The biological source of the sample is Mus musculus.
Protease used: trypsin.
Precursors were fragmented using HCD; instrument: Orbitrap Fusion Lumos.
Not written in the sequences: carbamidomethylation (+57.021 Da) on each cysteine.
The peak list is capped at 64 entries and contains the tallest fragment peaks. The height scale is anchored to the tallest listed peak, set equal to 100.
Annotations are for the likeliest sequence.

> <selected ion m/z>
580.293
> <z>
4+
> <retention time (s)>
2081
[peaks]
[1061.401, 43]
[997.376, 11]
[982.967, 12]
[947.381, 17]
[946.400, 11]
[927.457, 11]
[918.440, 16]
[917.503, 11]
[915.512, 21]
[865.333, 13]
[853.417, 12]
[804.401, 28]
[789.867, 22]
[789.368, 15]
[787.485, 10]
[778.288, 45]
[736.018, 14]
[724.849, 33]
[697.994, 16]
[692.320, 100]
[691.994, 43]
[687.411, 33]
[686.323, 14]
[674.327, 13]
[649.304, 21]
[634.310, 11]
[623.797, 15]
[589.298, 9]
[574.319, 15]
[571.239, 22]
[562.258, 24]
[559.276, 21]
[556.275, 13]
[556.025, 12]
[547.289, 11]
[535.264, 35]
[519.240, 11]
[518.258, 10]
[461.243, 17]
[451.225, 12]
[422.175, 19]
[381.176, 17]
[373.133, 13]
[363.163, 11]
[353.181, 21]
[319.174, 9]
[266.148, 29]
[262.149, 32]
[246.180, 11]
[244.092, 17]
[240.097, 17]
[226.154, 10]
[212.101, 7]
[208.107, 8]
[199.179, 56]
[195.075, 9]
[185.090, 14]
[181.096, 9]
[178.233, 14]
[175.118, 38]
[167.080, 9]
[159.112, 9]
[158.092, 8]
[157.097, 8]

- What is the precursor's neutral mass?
  Taking the proton mass 1.00728 off the m/z and then multiplying by 4 gives 2317.143 Da.

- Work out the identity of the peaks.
  y_1 +R = 175.118; y_2 +S = 262.149; y_9 2+ = 559.276; y_10 2+ +E = 623.797; y_11 2+ +T = 674.327; y_12 2+ +T = 724.849; y_13 2+ +E = 789.368; y_14 2+ +K = 853.417; y_17 3+ +QEE = 697.994; y_1-NH3 = 158.092; a_2 = 199.179; y_13 2+ isotope = 789.867

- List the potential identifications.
  LIQEEKETTEQRAEELESR
Assignment confidence: 0.99

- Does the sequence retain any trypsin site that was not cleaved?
  2, located after K6 and R12.

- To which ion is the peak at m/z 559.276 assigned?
  Assignment for m/z 559.276: y_9 2+, i.e. the last 9 residues (QRAEELESR), charge 2+.

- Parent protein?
  Liprin-alpha-3 (Ppfia3, P60469), residues 619 to 637.